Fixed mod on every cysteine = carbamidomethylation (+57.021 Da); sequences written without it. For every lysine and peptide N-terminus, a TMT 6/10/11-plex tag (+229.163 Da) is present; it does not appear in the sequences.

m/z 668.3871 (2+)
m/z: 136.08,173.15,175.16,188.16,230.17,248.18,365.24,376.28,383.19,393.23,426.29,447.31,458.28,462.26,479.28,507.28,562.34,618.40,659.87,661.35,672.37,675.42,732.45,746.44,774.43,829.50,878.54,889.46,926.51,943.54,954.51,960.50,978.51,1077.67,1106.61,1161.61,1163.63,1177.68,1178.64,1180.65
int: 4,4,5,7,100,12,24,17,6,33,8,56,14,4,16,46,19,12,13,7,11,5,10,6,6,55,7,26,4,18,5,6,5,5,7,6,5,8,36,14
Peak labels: 230.17 tag ion | 829.50 y5 | 507.28 b2 | 376.28 y1 | 479.28 a2 | 659.87 p-NH3(2+) | 732.45 y4 | 960.50 b6
Candidates:
#1 W(kyn)SPLENK | 65%
#2 another sequence or form | 35%
Measured neutral mass: 1334.760 Da

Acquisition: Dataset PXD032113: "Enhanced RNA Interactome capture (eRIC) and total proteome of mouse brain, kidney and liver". Species of origin: Mus musculus. Sample details: strain: C57BL/6J; genotype: wild type. The peptides result from digestion with trypsin. MS instrument: Orbitrap Fusion Lumos.